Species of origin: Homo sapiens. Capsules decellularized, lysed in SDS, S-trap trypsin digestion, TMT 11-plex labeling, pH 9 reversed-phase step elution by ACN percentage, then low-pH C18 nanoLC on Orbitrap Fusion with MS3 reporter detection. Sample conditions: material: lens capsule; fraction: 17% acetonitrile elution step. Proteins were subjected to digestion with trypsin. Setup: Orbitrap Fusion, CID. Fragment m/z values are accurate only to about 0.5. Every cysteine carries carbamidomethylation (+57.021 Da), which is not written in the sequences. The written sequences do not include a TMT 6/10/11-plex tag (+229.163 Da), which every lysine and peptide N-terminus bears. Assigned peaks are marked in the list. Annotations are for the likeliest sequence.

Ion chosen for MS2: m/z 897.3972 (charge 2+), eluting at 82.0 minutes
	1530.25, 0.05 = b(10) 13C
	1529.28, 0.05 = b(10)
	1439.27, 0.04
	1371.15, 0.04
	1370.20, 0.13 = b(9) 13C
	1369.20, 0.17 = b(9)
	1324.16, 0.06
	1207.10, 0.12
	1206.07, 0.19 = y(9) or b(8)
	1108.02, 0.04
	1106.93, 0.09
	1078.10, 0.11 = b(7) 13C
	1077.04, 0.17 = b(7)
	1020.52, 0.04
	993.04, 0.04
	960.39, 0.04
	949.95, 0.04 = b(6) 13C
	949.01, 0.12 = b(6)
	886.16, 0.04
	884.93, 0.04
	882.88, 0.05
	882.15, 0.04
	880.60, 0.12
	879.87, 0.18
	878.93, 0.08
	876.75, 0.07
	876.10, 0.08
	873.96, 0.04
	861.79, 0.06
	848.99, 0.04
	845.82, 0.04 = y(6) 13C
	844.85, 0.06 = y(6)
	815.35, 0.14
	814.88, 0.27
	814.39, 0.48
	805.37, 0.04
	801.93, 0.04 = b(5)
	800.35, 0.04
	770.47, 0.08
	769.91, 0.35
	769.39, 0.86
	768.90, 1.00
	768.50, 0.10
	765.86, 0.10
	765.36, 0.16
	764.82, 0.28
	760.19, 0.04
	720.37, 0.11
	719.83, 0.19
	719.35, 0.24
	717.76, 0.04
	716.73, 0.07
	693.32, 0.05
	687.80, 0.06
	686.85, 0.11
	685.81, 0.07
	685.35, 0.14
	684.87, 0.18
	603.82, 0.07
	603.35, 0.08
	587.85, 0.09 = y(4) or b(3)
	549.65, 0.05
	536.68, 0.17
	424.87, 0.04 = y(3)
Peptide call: DNEVDFQEYCVF
Confidence: moderate